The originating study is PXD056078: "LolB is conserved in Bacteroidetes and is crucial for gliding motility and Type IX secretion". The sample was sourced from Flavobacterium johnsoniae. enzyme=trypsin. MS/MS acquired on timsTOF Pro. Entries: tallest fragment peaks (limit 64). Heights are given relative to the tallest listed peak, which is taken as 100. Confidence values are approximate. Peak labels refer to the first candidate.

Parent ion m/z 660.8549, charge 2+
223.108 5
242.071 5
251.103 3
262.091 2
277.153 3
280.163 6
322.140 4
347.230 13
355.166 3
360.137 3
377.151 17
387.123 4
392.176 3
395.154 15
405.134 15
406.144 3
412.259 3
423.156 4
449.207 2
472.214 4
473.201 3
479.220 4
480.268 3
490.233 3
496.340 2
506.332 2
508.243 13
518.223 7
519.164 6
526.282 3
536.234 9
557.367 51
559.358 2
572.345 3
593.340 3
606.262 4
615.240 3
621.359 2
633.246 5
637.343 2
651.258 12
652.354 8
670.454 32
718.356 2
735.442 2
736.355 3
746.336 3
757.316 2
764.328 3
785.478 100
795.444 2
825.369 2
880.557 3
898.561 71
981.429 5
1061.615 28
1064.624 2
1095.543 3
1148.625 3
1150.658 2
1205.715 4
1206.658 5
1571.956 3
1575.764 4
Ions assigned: 347.230 = y3+; 557.367 = y5+; 670.454 = y6+; 785.478 = y7+; 898.561 = y8+; 1061.615 = y9+; 423.156 = b4+; 536.234 = b5+; 651.258 = b6+; 880.557 = y8-H2O+; 405.134 = b4-H2O+; 518.223 = b5-H2O+; 633.246 = b6-H2O+; 746.336 = b7-H2O+; 395.154 = a4+; 508.243 = a5+; 652.354 = parent-NH3++; 223.108 = int(SY-CO); 251.103 = int(SY); 277.153 = int(YL)
ID: N(+0.98)GSYLDLPLSIK
P(correct): 95%
Close rivals: none
Calculated monoisotopic mass: 1319.6973 Da; Precursor mass error: -1.5 ppm; Intensity explained: 73%; Observed mass: 1319.695 Da; Stretches of unproven order: N1-S3, P8-L9, S10-K12